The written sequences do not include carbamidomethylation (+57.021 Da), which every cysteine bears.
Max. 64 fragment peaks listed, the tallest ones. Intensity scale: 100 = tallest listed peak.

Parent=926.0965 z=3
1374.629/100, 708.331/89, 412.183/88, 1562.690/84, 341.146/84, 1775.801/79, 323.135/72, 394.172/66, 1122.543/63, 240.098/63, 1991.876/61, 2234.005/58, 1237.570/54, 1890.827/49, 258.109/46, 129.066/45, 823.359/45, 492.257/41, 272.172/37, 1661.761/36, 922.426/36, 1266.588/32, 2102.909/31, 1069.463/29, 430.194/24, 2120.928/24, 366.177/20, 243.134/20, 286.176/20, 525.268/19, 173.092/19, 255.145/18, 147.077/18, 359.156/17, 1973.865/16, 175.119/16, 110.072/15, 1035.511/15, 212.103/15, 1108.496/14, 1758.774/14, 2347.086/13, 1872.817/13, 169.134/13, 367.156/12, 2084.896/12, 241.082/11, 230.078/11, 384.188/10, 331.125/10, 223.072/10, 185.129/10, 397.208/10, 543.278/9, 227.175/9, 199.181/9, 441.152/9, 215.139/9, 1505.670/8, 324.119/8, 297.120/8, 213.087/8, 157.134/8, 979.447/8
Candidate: EQTAILETN[Deamidated]NVGMHDSLVDSEGYPR [55%]; EQTAILETNN[Deamidated]VGMHDSLVDSEGYPR [40%]
Positional isomers that this scan does not fully resolve.
Measured neutral mass: 2775.268 Da
Matched peaks for the leading candidate: 110.072 -> Imm-H | 157.134 -> int(AI-CO) | 173.092 -> int(TA) | 175.119 -> y1 | 185.129 -> int(AI) | 199.181 -> int(IL-CO) | 215.139 -> int(LE-CO) | 227.175 -> int(IL) | 230.078 -> int(N[Deamidated]N) | 240.098 -> b2-H2O | 241.082 -> b2-NH3 | 243.134 -> int(LE) | 255.145 -> y2-NH3 | 258.109 -> b2 | 272.172 -> y2 | 286.176 -> int(TAI) | 331.125 -> int(TN[Deamidated]N) | 341.146 -> b3-H2O | 359.156 -> b3 | 412.183 -> y7²⁺ | 430.194 -> b4 | 441.152 -> int(GMHD) | 492.257 -> y4 | 525.268 -> b5-H2O | 543.278 -> b5 | 708.331 -> y6 | 823.359 -> y7 | 922.426 -> y8 | 1035.511 -> y9 | 1108.496 -> y20-H2O²⁺ | 1122.543 -> y10 | 1237.570 -> y11 | 1374.629 -> y12 | 1505.670 -> y13 | 1562.690 -> y14 | 1661.761 -> y15 | 1758.774 -> y16-NH3 | 1775.801 -> y16 | 1872.817 -> y17-H2O | 1890.827 -> y17 | 1973.865 -> y18-H2O | 1991.876 -> y18 | 2102.909 -> y19-H2O | 2120.928 -> y19 | 2234.005 -> y20 | 2347.086 -> y21

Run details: The study covers Spodoptera frugiperda and Trichoplusia ni. Recorded for this sample: strain: Sf21; material: cells; extract: tryptic peptides, high pH reversed-phase prefractionated; method: MaxQuant Andromeda peak list, HCD FTMS. Proteins were subjected to digestion with trypsin. Fragments with a clear isotope pattern were recalculated as singly charged ions.